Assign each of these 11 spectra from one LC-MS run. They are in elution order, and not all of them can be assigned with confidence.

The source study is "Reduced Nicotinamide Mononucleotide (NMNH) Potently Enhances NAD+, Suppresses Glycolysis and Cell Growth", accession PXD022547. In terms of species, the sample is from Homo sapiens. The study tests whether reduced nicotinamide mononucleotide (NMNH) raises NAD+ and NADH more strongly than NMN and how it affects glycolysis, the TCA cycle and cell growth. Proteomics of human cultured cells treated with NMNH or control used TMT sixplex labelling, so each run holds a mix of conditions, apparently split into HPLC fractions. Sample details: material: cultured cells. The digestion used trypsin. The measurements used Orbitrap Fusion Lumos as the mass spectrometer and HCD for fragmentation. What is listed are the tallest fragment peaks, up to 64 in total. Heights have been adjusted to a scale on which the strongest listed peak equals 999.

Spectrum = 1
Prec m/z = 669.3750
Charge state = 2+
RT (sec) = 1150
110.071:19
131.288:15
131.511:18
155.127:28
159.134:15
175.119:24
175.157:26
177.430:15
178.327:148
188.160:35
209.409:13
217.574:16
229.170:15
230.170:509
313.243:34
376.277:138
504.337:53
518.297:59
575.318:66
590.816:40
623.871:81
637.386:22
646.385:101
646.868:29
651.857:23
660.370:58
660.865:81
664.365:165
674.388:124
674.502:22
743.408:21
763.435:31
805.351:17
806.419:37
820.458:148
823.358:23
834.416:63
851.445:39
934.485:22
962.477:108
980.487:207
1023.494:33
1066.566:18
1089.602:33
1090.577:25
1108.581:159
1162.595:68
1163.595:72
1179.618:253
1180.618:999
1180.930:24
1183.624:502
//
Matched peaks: 376.277 (y1); 504.337 (y2); 664.365 (y3); 763.435 (y4); 820.458 (y5); 980.487 (y6); 518.297 (b2); 575.318 (b3); 674.388 (b4); 834.416 (b5); 962.477 (b6); 806.419 (a5); 934.485 (a6); 660.370 (prec-H2O²⁺); 660.865 (prec-NH3²⁺); 230.170 (cleaved tag)
Sequence: K(+229.16)C(+57.02)GVC(+57.02)QK(+229.16)
Probability: 75%
Close rivals: (+229.16)-KC(+57.02)GVC(+57.02)QK(+229.16) (15%)

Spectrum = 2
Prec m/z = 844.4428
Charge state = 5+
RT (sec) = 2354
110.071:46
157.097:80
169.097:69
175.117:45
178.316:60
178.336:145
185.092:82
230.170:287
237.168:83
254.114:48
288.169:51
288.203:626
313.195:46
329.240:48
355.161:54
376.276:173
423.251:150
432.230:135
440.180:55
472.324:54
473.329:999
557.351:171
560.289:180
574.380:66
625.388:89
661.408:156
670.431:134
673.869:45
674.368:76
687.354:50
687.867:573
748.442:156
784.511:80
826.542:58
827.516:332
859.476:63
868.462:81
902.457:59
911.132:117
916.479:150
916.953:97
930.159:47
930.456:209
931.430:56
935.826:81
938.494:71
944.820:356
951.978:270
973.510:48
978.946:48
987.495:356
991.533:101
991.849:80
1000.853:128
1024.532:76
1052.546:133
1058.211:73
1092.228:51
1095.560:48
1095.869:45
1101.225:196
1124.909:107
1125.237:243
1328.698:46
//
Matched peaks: 376.276 (y1); 473.329 (y2); 237.168 (y2²⁺); 574.380 (y3); 661.408 (y4); 748.442 (y5); 423.251 (y6²⁺); 432.230 (b2); 560.289 (b4); 687.867 (b10²⁺); 951.978 (b16²⁺); 987.495 (b17²⁺); 911.132 (b22³⁺); 944.820 (b23³⁺); 1000.853 (b25³⁺); 1024.532 (b26³⁺); 1058.211 (b27³⁺); 1101.225 (b28³⁺); 1124.909 (b29³⁺); 557.351 (y3-NH3); 157.097 (int. PS-CO); 169.097 (int. AP); 185.092 (int. PS); 859.476 (int. PSSK(+229.16)ET); 230.170 (cleaved tag); 1125.237 (b29³⁺ iso1)
Sequence: (+229.16)-SDGAPASDSK(+229.16)PGSSEAAPSSK(+229.16)ETPAATEAPSSTPK(+229.16) picked at isotope +1
Probability: 99%
Monoisotopic mass: 4216.1794 Da
Cleavages seen: 17 of 34
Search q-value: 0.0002
Order taken from the database: S1-D2, G3-A4, P5-K10, P11-A16, P18-E22, P24-A25

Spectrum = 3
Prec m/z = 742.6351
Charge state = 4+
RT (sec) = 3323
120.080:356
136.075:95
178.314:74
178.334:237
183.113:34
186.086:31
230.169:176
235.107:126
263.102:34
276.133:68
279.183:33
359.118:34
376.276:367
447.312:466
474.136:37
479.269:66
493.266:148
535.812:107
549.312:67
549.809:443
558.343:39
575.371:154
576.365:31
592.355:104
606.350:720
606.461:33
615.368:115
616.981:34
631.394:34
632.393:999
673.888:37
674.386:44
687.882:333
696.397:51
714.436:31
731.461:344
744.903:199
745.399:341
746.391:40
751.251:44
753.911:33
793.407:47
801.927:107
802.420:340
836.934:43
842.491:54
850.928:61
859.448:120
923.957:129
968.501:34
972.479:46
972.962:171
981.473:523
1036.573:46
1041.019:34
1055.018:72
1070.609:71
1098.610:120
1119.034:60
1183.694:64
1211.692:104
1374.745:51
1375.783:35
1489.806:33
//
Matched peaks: 376.276 (y1); 447.312 (y2); 575.371 (y3); 632.393 (y4); 731.461 (y5); 493.266 (b7²⁺); 1098.610 (b8); 549.809 (b8²⁺); 1211.692 (b9); 606.350 (b9²⁺); 1374.745 (b10); 687.882 (b10²⁺); 744.903 (b11²⁺); 801.927 (b12²⁺); 923.957 (b14²⁺); 981.473 (b15²⁺); 1119.034 (b17²⁺); 558.343 (y3-NH3); 615.368 (y4-NH3); 714.436 (y5-NH3); 842.491 (y6-NH3); 968.501 (b7-NH3); 793.407 (b12-NH3²⁺); 850.928 (b13-NH3²⁺); 972.962 (b15-NH3²⁺); 1070.609 (a8); 1183.694 (a9); 186.086 (int. NA); 235.107 (int. DF-CO); 263.102 (int. DF); 276.133 (int. FQ); 359.118 (int. NN(+0.98)E); 120.080 (imm(F)); 136.075 (imm(Y)); 230.169 (cleaved tag); 745.399 (b11²⁺ iso1)
Sequence: (+229.16)-TSRPENAIIYNNN(+0.98)EDFQVGQAK(+229.16)
Probability: 35%
Close rivals: (+229.16)-TSRPENAIIYNN(+0.98)NEDFQVGQAK(+229.16) (35%); (+229.16)-TSRPENAIIYN(+0.98)NNEDFQVGQAK(+229.16) (30%)

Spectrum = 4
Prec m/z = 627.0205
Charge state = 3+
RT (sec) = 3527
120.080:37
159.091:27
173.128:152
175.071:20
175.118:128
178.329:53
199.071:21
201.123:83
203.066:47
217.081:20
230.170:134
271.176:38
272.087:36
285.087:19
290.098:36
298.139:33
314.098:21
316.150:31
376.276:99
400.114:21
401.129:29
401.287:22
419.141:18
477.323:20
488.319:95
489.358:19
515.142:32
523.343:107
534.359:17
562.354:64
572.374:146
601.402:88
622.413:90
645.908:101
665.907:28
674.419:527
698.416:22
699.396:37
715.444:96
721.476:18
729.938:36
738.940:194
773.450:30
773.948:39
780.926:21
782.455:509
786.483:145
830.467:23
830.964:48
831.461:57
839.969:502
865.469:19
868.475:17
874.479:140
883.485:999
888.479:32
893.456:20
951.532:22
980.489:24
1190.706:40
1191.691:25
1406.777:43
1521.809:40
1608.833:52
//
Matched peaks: 175.118 (y1); 401.287 (y3); 488.319 (y4); 601.402 (y5); 715.444 (y6); 786.483 (y7); 572.374 (y8²⁺); 645.908 (y9²⁺); 674.419 (y10²⁺); 738.940 (y11²⁺); 782.455 (y12²⁺); 839.969 (y13²⁺); 883.485 (y14²⁺); 201.123 (b2); 316.150 (b3); 271.176 (y2-NH3); 698.416 (y6-NH3); 665.907 (y10-NH3²⁺); 729.938 (y11-H2O²⁺); 773.450 (y12-H2O²⁺); 773.948 (y12-NH3²⁺); 830.964 (y13-H2O²⁺); 831.461 (y13-NH3²⁺); 874.479 (y14-H2O²⁺); 298.139 (b3-H2O); 173.128 (a2); 175.071 (int. SD-CO); 199.071 (int. SE-H2O); 203.066 (int. SD); 217.081 (int. SE); 272.087 (int. SDS-H2O); 290.098 (int. SDS); 419.141 (int. SDSE); 562.354 (int. GFK(+229.16)); 120.080 (imm(F)); 230.170 (cleaved tag)
Sequence: ISDSEGFK(+229.16)ANLSLLR
Probability: 99%
Monoisotopic mass: 1878.0414 Da
Cleavages seen: 13 of 14
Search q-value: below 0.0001
Order taken from the database: none

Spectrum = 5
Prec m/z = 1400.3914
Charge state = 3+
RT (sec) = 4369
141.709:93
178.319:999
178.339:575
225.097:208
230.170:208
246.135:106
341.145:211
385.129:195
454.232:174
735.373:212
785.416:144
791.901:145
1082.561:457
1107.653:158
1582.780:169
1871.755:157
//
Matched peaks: 1107.653 (y5); 785.416 (y9²⁺); 1082.561 (y15²⁺); 225.097 (b2); 385.129 (b3); 735.373 (b11²⁺); 1582.780 (b12); 791.901 (b12²⁺); 341.145 (int. PEN); 230.170 (cleaved tag)
Sequence: SHC(+57.02)IAEVEK(+229.16)DAIPENLPPLTADFAEDK(+229.16)DVC(+57.02)K(+229.16)
Probability: 60%

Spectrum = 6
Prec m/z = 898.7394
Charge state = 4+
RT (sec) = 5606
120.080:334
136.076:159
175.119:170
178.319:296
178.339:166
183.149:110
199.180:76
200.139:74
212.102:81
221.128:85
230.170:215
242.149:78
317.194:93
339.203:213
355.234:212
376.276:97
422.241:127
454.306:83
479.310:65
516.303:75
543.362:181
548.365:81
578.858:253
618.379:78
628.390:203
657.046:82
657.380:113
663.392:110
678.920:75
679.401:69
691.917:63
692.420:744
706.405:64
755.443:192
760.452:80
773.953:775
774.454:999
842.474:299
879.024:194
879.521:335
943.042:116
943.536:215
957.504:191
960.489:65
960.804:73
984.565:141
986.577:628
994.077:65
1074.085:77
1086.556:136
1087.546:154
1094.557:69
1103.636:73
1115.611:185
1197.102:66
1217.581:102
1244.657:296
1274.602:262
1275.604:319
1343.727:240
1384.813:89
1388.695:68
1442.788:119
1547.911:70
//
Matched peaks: 175.119 (y1); 317.194 (y3); 543.362 (y5); 755.443 (y7); 842.474 (y8); 957.504 (y9); 1217.581 (y11); 1274.602 (y12); 479.310 (b4²⁺); 578.858 (b6²⁺); 628.390 (b7²⁺); 692.420 (b8²⁺); 773.953 (b9²⁺); 879.024 (b11²⁺); 943.042 (b12²⁺); 984.565 (b13-H2O²⁺); 242.149 (int. AIG); 339.203 (int. PLQ); 120.080 (imm(F)); 136.076 (imm(Y)); 230.170 (cleaved tag); 774.454 (b9²⁺ iso1); 879.521 (b11²⁺ iso1); 943.536 (b12²⁺ iso1); 1275.604 (y12 iso1)
Sequence: (+229.16)-QLK(+229.16)EAQVQYPLQTFAIGMEDSPDLLAAR picked at isotope +1
Probability: 98%
Monoisotopic mass: 3589.9220 Da
Cleavages seen: 15 of 27
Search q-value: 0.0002
Order taken from the database: Q1-E4, A5-Q6, P10-L11, T13-I16, M18-E19, P22-D23

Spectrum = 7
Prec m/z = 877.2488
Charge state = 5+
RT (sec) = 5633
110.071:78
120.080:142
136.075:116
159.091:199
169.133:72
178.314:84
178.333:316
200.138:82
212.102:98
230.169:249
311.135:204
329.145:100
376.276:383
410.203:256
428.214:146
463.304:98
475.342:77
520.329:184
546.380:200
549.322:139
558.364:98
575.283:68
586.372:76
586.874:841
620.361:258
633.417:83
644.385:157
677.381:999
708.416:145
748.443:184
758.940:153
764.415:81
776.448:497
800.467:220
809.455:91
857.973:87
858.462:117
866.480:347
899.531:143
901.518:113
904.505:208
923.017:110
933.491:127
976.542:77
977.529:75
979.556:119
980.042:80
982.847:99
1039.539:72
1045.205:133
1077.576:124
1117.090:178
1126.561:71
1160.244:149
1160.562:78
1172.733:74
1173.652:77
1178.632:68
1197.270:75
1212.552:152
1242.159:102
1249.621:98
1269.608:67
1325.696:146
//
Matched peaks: 376.276 (y1); 475.342 (y2); 546.380 (y3); 558.364 (y6²⁺); 1172.733 (y7); 586.874 (y7²⁺); 644.385 (y8²⁺); 708.416 (y9²⁺); 758.940 (y10²⁺); 809.455 (y11²⁺); 866.480 (y12²⁺); 923.017 (y13²⁺); 979.556 (y14²⁺); 1117.090 (y16²⁺); 1173.652 (y17²⁺); 1242.159 (y18²⁺); 982.847 (y22³⁺); 549.322 (b3); 620.361 (b4); 677.381 (b5); 776.448 (b6); 904.505 (b7); 1249.621 (b10); 1212.552 (b19²⁺); 800.467 (y11-H2O²⁺); 857.973 (y12-NH3²⁺); 110.071 (imm(H)); 120.080 (imm(F)); 159.091 (imm(W)); 230.169 (cleaved tag)
Sequence: (+229.16)-ATFAGVQTEDWGQFMHIC(+57.02)DIINTTQDGPK(+229.16)DAVK(+229.16) picked at isotope +1
Probability: 99%
Monoisotopic mass: 4380.2127 Da
Cleavages seen: 22 of 32
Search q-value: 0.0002
Order taken from the database: A1-F3, T8-D10, G12-M15, C18-D19, P28-D30

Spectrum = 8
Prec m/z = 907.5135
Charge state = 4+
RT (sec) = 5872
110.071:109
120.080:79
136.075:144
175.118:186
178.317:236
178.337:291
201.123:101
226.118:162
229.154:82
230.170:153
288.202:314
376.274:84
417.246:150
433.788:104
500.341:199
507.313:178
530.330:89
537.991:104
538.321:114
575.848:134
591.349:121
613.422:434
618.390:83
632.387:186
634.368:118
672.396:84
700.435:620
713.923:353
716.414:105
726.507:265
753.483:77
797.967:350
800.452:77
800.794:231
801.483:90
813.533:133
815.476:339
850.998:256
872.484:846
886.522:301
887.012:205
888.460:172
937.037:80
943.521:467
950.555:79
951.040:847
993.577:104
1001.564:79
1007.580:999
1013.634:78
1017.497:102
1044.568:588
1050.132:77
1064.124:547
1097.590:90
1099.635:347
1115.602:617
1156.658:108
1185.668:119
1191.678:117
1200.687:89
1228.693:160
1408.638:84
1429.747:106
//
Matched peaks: 175.118 (y1); 288.202 (y2); 417.246 (y3); 530.330 (y4); 700.435 (y6); 872.484 (y8); 943.521 (y9); 1044.568 (y10); 1115.602 (y11); 1228.693 (y12); 1429.747 (y14); 500.341 (b3); 613.422 (b4); 726.507 (b5); 813.533 (b6); 507.313 (b8²⁺); 1185.668 (b10); 850.998 (b13²⁺); 886.522 (b14²⁺); 591.349 (b14³⁺); 951.040 (b15²⁺); 634.368 (b15³⁺); 1007.580 (b16²⁺); 1064.124 (b17²⁺); 1099.635 (b18²⁺); 1156.658 (b19²⁺); 800.452 (b20³⁺); 1097.590 (y11-H2O); 433.788 (b7-H2O²⁺); 1191.678 (b20-NH3²⁺); 201.123 (int. IS); 230.170 (cleaved tag)
Sequence: K(+229.16)AAIISAEGDSK(+229.16)AAELIANSLATAGDGLIELR
Probability: 55%
Close rivals: (+229.16)-KAAIISAEGDSK(+229.16)AAELIANSLATAGDGLIELR (45%)

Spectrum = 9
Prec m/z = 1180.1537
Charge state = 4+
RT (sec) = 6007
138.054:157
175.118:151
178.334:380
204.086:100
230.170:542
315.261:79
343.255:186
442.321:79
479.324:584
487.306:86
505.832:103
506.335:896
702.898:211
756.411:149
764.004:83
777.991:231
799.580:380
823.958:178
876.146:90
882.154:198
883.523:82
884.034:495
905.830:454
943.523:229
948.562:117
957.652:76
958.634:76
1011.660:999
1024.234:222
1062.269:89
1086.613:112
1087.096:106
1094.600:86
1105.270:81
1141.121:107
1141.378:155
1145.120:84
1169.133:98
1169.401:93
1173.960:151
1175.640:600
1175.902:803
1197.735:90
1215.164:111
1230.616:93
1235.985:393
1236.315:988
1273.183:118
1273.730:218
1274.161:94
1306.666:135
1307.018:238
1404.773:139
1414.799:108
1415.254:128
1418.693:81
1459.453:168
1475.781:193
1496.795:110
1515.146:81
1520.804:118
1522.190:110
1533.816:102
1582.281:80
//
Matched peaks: 175.118 (y1); 487.306 (y4); 957.652 (y6); 479.324 (y6²⁺); 1273.730 (y9); 1404.773 (y10); 702.898 (y10²⁺); 1533.816 (y11); 823.958 (y12²⁺); 1273.183 (y21²⁺); 1475.781 (y24²⁺); 1173.960 (y27³⁺); 1235.985 (y29³⁺); 1306.666 (y31³⁺); 343.255 (b1); 442.321 (b2); 799.580 (b3); 1011.660 (b5); 506.335 (b5²⁺); 1197.735 (b7); 777.991 (b8²⁺); 884.034 (b10²⁺); 948.562 (b11²⁺); 1086.613 (b13²⁺); 1215.164 (b16²⁺); 882.154 (b18³⁺); 905.830 (b19³⁺); 1414.799 (b20²⁺); 943.523 (b20³⁺); 1024.234 (b22³⁺); 315.261 (a1); 1175.640 (prec-NH3⁴⁺); 756.411 (int. PN(+0.98)GEK(+229.16)); 230.170 (cleaved tag); 1236.315 (y29³⁺ iso1)
Sequence: (+229.16)-IVK(+229.16)PN(+0.98)GEK(+229.16)PDEFESGISQALLELEMNSDLK(+229.16)AQLR picked at isotope +1
Probability: 90%
Monoisotopic mass: 4715.5867 Da
Cleavages seen: 20 of 33
Order taken from the database: P4-N5, G6-E7, P9-D10, F12-E13, S14-I16, S17-Q18, L21-E22, N26-D28, L29-K30, A31-L33

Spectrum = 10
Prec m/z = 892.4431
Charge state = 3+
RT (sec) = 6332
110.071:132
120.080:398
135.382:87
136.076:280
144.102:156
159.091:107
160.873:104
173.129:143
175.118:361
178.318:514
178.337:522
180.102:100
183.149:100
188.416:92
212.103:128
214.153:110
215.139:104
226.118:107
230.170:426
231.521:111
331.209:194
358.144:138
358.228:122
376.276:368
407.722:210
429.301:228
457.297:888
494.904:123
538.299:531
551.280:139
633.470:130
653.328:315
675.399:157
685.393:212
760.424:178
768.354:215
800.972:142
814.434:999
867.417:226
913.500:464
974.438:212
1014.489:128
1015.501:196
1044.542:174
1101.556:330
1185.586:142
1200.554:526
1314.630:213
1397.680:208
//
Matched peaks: 175.118 (y1); 538.299 (y4); 653.328 (y5); 768.354 (y6); 867.417 (y7); 1014.489 (y8); 1200.554 (y10); 358.228 (b2); 457.297 (b3); 685.393 (b5); 814.434 (b6); 913.500 (b7); 1044.542 (b8); 1101.556 (b9); 429.301 (a3); 358.144 (int. PME); 120.080 (imm(F)); 136.076 (imm(Y)); 230.170 (cleaved tag); 1015.501 (y8 iso1)
Sequence: (+229.16)-AGVPMEVMGLM(+15.99)LGEFVDDYTVR picked at isotope +1
Probability: 99%
Monoisotopic mass: 2673.3055 Da
Cleavages seen: 14 of 21
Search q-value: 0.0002
Order taken from the database: A1-G2, P4-M5, L10-L12, G13-E14, Y19-V21

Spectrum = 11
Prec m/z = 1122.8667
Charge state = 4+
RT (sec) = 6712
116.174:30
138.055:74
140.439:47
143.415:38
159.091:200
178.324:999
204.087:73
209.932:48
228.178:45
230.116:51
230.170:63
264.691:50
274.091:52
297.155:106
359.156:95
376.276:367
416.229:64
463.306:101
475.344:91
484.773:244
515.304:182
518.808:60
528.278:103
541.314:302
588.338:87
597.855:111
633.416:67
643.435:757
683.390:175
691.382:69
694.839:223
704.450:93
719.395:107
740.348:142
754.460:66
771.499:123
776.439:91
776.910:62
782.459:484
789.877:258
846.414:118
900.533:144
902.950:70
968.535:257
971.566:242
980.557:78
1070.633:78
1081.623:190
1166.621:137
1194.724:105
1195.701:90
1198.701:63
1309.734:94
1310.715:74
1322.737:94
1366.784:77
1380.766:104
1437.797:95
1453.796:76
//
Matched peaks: 376.276 (y1); 475.344 (y2); 643.435 (y4); 771.499 (y5); 900.533 (y6); 971.566 (y7); 1070.633 (y8); 1198.701 (y9); 1366.784 (y11); 1453.796 (y12); 416.229 (b2); 515.304 (b3); 683.390 (b5); 782.459 (b6); 968.535 (b7); 1081.623 (b8); 1194.724 (b9); 1309.734 (b10); 1380.766 (b11); 1437.797 (b12); 754.460 (y5-NH3); 297.155 (int. PAQ); 359.156 (int. TQE); 528.278 (int. WLLD); 159.091 (imm(W)); 230.170 (cleaved tag)
Sequence: (+229.16)-GEVPAVWLLDAGIITQETLEALAQGTQSPAQVAEQPAVK(+229.16) picked at isotope +1
Probability: 98%
Monoisotopic mass: 4486.4365 Da
Cleavages seen: 20 of 38
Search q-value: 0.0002
Order taken from the database: G1-E2, P4-A5, I13-Q27, P29-A30, P36-A37